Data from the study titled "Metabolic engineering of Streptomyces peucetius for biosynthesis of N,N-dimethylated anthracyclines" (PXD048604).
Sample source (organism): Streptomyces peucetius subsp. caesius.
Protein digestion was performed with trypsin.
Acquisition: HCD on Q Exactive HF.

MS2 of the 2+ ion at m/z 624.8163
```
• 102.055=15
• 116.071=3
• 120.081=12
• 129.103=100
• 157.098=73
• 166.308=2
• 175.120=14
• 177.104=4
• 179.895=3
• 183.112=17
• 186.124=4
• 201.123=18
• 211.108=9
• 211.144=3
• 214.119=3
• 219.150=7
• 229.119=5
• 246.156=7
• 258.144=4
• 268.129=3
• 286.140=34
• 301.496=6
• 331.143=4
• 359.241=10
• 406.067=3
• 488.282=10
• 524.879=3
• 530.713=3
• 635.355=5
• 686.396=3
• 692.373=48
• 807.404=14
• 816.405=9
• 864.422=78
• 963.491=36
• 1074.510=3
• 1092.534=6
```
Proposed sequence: GVEVGDGFELAR
Est. probability: 0.99
PTMs: none; Formula: C54H85N15O19; Intensity explained: 87%; Bonds covered: 10 of 11; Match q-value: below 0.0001; Organism: Streptomyces peucetius; Observed mass: 1247.618 Da; Order not fixed by the main ion series: G1-V2
Matched peaks:
```
• 102.055=15 immonium E
• 116.071=3 unassigned
• 120.081=12 immonium F
• 129.103=100 a2
• 157.098=73 b2
• 166.308=2 unassigned
• 175.120=14 y1
• 177.104=4 unassigned
• 179.895=3 unassigned
• 183.112=17 unassigned
• 186.124=4 unassigned
• 201.123=18 int VE-CO
• 211.108=9 int VE-H2O
• 211.144=3 unassigned
• 214.119=3 unassigned
• 219.150=7 unassigned
• 229.119=5 int VE
• 246.156=7 y2
• 258.144=4 a3
• 268.129=3 b3-H2O
• 286.140=34 b3
• 301.496=6 unassigned
• 331.143=4 unassigned
• 359.241=10 y3
• 406.067=3 unassigned
• 488.282=10 y4
• 524.879=3 unassigned
• 530.713=3 unassigned
• 635.355=5 y5
• 686.396=3 unassigned
• 692.373=48 y6
• 807.404=14 y7
• 816.405=9 unassigned
• 864.422=78 y8
• 963.491=36 y9
• 1074.510=3 b11
• 1092.534=6 y10
```